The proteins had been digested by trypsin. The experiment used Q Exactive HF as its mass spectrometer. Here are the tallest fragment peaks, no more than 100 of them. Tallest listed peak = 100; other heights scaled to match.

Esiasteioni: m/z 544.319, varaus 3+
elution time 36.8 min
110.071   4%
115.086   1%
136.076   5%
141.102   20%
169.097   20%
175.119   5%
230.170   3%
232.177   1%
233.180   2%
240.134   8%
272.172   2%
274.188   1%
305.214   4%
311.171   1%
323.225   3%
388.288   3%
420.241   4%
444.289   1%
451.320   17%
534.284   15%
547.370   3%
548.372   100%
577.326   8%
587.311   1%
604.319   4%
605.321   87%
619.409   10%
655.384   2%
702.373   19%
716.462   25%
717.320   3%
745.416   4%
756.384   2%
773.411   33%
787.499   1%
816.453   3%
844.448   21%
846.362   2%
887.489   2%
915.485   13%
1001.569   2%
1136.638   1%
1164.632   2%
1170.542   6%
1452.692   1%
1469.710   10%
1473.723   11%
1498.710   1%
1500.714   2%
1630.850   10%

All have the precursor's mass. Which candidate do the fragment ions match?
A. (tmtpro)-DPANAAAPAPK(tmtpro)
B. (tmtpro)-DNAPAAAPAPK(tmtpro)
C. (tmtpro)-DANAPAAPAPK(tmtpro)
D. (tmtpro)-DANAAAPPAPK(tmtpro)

Final answer: B, (tmtpro)-DNAPAAAPAPK(tmtpro). Ion types: b and y; matched: 10 for A, 12 for B, 10 for C and 7 for D.

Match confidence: 0.99
Marked peaks: 451.320 (y1) | 548.372 (y2) | 619.409 (y3) | 716.462 (y4) | 787.499 (y5) | 420.241 (b1) | 534.284 (b2) | 605.321 (b3) | 702.373 (b4) | 773.411 (b5) | 844.448 (b6) | 915.485 (b7) | 587.311 (b3-H2O) | 756.384 (b5-NH3) | 577.326 (a3) | 745.416 (a5) | 816.453 (a6) | 887.489 (a7) | 141.102 (internal AP-CO) | 169.097 (internal AP) | 240.134 (internal APA) | 311.171 (internal APAA) | 305.214 (whole tag)